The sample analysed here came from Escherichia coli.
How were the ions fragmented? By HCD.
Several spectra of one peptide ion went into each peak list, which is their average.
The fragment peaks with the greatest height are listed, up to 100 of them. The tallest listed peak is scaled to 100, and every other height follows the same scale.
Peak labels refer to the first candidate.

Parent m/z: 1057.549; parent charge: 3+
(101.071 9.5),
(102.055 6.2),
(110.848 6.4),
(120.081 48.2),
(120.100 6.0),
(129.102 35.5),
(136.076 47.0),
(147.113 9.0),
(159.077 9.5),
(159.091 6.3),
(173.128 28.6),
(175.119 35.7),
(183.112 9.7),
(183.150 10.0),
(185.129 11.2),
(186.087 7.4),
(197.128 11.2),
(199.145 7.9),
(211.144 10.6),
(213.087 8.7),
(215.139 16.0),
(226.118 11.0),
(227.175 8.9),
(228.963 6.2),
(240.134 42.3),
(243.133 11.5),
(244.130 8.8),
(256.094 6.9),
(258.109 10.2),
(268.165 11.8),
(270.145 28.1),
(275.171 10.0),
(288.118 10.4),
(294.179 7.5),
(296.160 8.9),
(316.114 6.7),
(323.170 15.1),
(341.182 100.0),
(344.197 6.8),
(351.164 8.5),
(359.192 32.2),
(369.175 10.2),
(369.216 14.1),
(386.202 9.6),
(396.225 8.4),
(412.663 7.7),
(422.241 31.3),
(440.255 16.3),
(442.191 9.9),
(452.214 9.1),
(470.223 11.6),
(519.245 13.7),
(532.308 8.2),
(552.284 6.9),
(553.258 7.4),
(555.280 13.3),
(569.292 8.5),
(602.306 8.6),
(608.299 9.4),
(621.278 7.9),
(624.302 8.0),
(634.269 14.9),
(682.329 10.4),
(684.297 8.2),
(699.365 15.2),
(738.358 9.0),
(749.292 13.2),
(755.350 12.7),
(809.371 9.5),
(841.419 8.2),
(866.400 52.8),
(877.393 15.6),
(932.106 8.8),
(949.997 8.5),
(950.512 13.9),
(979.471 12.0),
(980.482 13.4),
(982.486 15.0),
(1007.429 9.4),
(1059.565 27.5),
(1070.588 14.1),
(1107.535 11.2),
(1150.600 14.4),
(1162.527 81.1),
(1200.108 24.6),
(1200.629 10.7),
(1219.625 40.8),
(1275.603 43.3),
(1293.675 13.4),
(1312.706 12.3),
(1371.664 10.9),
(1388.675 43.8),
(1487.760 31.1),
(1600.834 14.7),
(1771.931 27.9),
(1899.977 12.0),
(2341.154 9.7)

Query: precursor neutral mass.
The value is 3169.625 Da, the product of (m/z − 1.00728) and 3.

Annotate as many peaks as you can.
{"b4-H2O": 341.18, "y10": 1162.53, "y12": 1388.68, "y11": 1275.60, "b3-H2O": 240.13, "y1-H2O": 129.10, "b4": 359.19, "y13": 1487.76, "b5-H2O": 440.26, "y7": 877.39, "y5": 634.27, "y14": 1600.83, "y18²⁺ M+1": 950.51, "y4": 519.25, "y6": 749.29, "b8-H2O": 755.35, "y12-NH3": 1371.66, "internal TGE": 288.12, "y2": 275.17, "y3-H2O": 386.20, "b2": 159.08, "imm(Q)": 101.07, "y1": 147.11, "y18²⁺": 950.00, "b6-H2O": 569.29, "internal GAG": 186.09, "y9²⁺": 553.26, "internal EGE": 316.11, "imm(E)": 102.06}

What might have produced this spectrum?
ASVTVEGEVTGEIGAGLLVLLGVEKDDDEQK
Match probability: 99%

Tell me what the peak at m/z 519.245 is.
That's y4 at m/z 519.245, in other words the last 4 residues (DEQK), charge 1+.

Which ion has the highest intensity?
Ion: b4-H2O. m/z: 341.182. Corresponds to the first 4 residues (ASVT), charge 1+ after loss of water.

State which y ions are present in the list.
y1, y2, y4, y5, y6, y7, y9, y10, y11, y12, y13, y14 and y18.

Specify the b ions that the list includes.
b2 and b4.